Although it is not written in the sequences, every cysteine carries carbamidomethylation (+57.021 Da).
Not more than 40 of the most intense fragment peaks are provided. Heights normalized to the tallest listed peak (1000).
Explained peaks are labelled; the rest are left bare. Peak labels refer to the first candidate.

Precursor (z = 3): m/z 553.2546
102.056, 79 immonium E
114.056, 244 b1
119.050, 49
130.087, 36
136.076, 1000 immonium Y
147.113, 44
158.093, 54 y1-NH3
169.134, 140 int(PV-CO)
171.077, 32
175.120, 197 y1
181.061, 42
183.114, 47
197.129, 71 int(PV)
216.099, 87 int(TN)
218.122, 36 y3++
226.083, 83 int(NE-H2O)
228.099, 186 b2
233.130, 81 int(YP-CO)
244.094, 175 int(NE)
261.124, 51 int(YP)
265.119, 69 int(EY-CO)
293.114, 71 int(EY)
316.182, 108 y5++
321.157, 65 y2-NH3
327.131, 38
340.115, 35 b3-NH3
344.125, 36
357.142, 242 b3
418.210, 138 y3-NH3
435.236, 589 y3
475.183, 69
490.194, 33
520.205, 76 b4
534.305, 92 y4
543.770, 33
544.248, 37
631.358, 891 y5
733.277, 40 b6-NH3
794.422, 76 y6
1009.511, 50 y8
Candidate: (ac)-ANEYETNYPVPYR, probability 99%
Modifications: acetylation on the N-terminus
Theoretical neutral mass: 1656.7420 Da
Precursor error: -0.0 ppm
Share of listed intensity explained: 91%
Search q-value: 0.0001
From protein: Galectin (Bma-lec-2, A0A0H5S1P8)
Residues whose order the peaks leave open: T6-N7, P11-Y12

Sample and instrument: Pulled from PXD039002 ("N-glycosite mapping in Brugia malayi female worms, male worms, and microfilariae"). The material is from Brugia malayi. The sample: material: whole worms; time: adult male; treatment: PNGase F deglycosylation in 18O water; extract: total tryptic peptides (no enrichment). Enzyme used for proteolysis: trypsin. The data come from Q Exactive.